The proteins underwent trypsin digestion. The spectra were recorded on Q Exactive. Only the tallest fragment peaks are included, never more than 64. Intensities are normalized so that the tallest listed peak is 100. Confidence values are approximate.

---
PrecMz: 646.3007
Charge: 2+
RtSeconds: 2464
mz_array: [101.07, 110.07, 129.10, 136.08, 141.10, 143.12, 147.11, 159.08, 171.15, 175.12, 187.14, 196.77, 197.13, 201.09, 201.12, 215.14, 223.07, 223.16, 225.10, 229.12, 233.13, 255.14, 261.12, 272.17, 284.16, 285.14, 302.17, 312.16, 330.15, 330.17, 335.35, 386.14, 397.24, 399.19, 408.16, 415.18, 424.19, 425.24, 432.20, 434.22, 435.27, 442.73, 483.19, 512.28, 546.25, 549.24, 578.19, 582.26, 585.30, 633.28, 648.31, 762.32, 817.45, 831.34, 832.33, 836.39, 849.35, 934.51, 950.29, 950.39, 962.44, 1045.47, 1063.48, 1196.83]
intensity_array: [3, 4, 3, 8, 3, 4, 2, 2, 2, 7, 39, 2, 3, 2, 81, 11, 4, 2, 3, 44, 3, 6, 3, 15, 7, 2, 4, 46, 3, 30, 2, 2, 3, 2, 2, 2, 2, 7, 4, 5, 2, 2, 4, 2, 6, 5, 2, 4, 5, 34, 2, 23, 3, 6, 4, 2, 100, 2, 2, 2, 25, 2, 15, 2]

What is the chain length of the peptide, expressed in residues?
It has 11 residues.

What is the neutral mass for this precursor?
By the relation M = (m/z − 1.00728) × 2, M is 1290.587 Da.

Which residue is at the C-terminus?
Arginine (R).

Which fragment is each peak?
y1 (175.12) | y2 (272.17) | y3 (432.20) | y4 (546.25) | y5 (633.28) | y6 (762.32) | y7 (849.35) | y8 (962.44) | y9 (1063.48) | b2 (229.12) | b3 (330.17) | y2-NH3 (255.14) | y3-NH3 (415.18) | y7-H2O (831.34) | y7-NH3 (832.33) | y9-H2O (1045.47) | b3-H2O (312.16) | b4-H2O (425.24) | b5-H2O (512.28) | a2 (201.12) | a3 (302.17) | IT-CO internal (187.14) | IT-H2O internal (197.13) | IT internal (215.14)

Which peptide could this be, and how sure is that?
DITISESNC[Carbamidomethyl]PR
Chance of being right: 0.99

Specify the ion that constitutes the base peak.
The peak at m/z 849.35 is assigned to y7, which represents the last 7 residues (SESNCPR), charge 1+.

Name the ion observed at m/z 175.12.
The peak at m/z 175.12 is assigned to y1, which represents the last residue (R), charge 1+.

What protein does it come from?
Collagen type VI alpha 3 chain (A0A8C4H2E7), residues 2241 to 2251 (other genes whose proteins hold it: 2).

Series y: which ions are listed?
y1, y2, y3, y4, y5, y6, y7, y8 and y9.